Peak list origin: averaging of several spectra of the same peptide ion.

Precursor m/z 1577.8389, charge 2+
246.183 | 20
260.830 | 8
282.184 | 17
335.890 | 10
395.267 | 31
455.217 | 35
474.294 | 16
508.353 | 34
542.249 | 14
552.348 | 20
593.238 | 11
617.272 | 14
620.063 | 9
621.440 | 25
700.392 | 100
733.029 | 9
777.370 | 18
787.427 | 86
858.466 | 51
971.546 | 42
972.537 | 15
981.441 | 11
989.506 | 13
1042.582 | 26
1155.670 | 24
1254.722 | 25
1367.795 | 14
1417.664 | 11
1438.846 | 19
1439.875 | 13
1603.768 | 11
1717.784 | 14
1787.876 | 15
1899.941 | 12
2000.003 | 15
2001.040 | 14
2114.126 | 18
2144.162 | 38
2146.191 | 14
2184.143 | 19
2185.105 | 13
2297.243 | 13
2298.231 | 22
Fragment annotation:
- 246.183: y2
- 282.184: b3
- 395.267: b4
- 455.217: internal-PELD
- 474.294: y4
- 508.353: b5
- 552.348: internal-PILLD
- 593.238: internal-PGHDDA
- 621.440: b6
- 700.392: y6
- 787.427: y7
- 858.466: y8
- 971.546: y9
- 972.537: y9 isotope
- 1042.582: y10
- 1155.670: y11
- 1254.722: y12
- 1417.664: b13
- 1438.846: y14
- 1603.768: b15
- 1787.876: b17
- 2000.003: b19
- 2144.162: y21
- 2184.143: b21
- 2297.243: b22
- 2298.231: b22 isotope
Putative peptide: ALPILLDC(+57.02)DPGHDDAIAIVLALASPELDVK
Match probability: 99%
Other candidates: none in contention
Modified residues: carbamidomethylation on C8; Formula: C141H232N34O45S; Theoretical neutral mass: 3153.6632 Da; Explained intensity: 77%; Protein: Pyrimidine-specific ribonucleoside hydrolase RihA (rihA, P41409); Protein positions: 2-31; Organism: Escherichia coli

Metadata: Taxon: Escherichia coli. Precursor fragmentation: HCD.